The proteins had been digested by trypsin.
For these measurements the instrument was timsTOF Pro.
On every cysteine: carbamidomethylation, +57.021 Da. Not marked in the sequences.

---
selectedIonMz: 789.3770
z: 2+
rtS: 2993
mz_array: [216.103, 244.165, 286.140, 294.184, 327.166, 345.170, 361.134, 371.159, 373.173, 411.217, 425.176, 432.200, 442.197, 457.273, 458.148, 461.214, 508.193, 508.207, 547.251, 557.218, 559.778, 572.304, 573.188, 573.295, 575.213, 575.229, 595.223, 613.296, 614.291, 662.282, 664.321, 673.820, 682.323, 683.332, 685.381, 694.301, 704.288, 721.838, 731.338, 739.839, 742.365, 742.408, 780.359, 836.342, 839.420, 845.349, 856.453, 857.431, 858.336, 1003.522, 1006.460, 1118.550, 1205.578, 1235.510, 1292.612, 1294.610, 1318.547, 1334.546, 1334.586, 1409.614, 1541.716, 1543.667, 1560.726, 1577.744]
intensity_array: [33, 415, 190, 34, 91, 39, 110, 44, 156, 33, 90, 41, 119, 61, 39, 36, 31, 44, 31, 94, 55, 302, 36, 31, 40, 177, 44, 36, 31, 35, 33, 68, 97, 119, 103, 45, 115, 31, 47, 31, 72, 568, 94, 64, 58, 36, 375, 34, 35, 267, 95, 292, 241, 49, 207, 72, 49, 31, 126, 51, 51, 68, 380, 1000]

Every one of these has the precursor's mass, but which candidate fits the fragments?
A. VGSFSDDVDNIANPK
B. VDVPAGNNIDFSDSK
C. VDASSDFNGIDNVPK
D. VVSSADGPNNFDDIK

Answer: C
The number of matched b and y ions is 3 for A, 3 for B, 20 for C and 2 for D.

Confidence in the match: 0.99
Fragment matches: 1577.744 = precursor; 742.408 = y7; 244.165 = y2; 856.453 = y8; 572.304 = y5; 1118.550 = y10; 1003.522 = y9; 1205.578 = y11; 1292.612 = y12; 286.140 = b3; 575.229 = b6; 373.173 = b4; 1334.586 = b13; 442.197 = b5-H2O; 704.288 = b7-H2O; 361.134 = internal DASS; 685.381 = y6; 682.323 = y13^2+; 1006.460 = b10; 780.359 = precursor-H2O^2+; 557.218 = b6-H2O; 673.820 = y13-NH3^2+; 836.342 = b8; 457.273 = y4; 839.420 = y8-NH3; 559.778 = y10^2+; 1235.510 = b12; 739.839 = y14^2+